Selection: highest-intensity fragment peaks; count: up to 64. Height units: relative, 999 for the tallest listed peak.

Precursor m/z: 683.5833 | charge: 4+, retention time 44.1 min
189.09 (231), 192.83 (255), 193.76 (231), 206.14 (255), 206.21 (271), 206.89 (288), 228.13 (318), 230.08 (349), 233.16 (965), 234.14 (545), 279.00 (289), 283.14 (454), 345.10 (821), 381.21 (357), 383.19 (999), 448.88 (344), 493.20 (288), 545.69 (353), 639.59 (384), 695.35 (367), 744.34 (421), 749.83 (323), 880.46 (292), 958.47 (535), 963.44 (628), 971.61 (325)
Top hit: FINDDVLTNLVNATTHHMWQFSK
Probability: 60%
Measured neutral mass: 2730.304 Da
Explained peaks:
233.16: a2
234.14: y2
345.10: int NDD
381.21: y3
695.35: y5
744.34: y12++
963.44: y7

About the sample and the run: The sample comes from Flavobacterium johnsoniae UW101. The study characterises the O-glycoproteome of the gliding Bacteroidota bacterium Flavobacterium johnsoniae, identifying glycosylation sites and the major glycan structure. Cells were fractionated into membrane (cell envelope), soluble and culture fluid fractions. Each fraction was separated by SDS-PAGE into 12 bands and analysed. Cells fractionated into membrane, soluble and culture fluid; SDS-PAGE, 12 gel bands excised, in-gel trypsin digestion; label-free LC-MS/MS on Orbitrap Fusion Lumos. Sample conditions: strain: UW101; material: soluble fraction; extract: SDS-PAGE gel bands, trypsin digest. Digestion was done with trypsin. Spectra were acquired on Orbitrap Fusion Lumos.